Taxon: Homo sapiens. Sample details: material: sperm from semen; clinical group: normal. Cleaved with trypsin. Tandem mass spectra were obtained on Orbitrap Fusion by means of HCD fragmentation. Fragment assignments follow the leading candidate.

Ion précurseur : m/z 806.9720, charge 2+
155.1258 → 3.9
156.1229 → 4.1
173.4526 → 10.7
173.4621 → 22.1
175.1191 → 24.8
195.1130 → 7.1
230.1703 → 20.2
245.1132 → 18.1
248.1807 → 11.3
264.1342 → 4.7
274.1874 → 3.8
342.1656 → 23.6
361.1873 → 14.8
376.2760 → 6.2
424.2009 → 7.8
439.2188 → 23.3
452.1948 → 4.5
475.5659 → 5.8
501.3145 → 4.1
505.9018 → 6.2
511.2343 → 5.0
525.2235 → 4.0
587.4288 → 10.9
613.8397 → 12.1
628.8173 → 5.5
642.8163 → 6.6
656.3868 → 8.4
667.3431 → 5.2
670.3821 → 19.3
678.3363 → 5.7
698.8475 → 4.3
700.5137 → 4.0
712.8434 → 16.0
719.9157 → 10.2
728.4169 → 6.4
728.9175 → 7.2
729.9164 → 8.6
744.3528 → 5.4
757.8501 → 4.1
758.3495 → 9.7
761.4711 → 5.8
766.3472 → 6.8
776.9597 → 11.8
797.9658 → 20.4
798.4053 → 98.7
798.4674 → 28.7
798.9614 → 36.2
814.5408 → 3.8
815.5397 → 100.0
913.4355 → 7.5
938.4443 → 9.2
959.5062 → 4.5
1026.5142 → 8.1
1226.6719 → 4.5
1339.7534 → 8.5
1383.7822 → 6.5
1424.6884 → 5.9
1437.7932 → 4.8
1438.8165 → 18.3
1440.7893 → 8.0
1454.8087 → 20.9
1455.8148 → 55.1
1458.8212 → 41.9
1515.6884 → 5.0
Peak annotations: 175.1191 (y1 +R), 274.1874 (y2 +V), 501.3145 (y4 +NI), 798.4053 (y6 +HC[Carbamidomethyl]), 913.4355 (y7 +D), 1026.5142 (y8 +L), 587.4288 (b1 +[TMT6plex]-K[TMT6plex]), 700.5137 (b2 +L), 815.5397 (b3 +D), 1226.6719 (b6 +HC[Carbamidomethyl]N), 613.8397 (b6^2), 1339.7534 (b7 +I), 670.3821 (b7^2), 1438.8165 (b8 +V), 719.9157 (b8^2), 797.9658 (p-H2O^2), 525.2235 (internal HC[Carbamidomethyl]NI), 230.1703 (cleaved tag), 798.4674 (p-H2O^2 isotope)
Potential peptides:
1. [TMT6plex]-K[TMT6plex]LDHC[Carbamidomethyl]NIVR (firm)
PTMs: a TMT 6/10/11-plex tag on the N-terminus, a TMT 6/10/11-plex tag on K1 and carbamidomethylation on C5; Elemental formula: C64[13C]8H123N19[15N]2O18S; Share of listed intensity explained: 45%; Cleavages seen: 7 of 8; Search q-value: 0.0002; Measured neutral mass: 1611.929 Da; Order not shown by the fragments: H4-C5